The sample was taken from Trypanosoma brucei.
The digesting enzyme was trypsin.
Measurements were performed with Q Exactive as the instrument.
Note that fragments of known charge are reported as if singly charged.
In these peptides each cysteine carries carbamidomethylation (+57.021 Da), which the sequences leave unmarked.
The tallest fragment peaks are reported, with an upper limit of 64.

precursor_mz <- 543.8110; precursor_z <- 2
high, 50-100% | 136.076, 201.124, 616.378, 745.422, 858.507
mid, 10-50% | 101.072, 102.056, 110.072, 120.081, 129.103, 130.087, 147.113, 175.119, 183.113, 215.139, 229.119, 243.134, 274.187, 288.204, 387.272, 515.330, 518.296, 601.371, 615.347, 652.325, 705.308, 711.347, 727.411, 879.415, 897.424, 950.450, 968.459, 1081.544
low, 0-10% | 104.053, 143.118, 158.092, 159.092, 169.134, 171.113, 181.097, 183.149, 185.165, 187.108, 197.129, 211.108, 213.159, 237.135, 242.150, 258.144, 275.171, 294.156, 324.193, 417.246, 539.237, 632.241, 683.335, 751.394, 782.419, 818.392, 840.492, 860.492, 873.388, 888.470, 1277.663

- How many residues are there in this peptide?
  Length: 9 residues.

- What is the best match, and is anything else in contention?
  {"EVIETQLVR": "99%"}

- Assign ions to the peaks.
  {"y_1": 175.119, "y_2": 274.187, "y_3": 387.272, "y_4": 515.330, "y_5": 616.378, "y_6": 745.422, "y_7": 858.507, "b_2": 229.119, "y_1-17": 158.092, "y_6-18": 727.411, "y_7-18": 840.492, "b_2-18": 211.108, "b_3-18": 324.193, "a_1": 102.056, "a_2": 201.124, "internal-VI-28": 185.165, "internal-VI": 213.159, "internal-IE-28": 215.139, "internal-QL": 242.150, "internal-IE": 243.134, "imm Q": 101.072}

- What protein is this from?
  Uncharacterized protein (Tb11.02.0380, Q386M5), residues 442 to 450.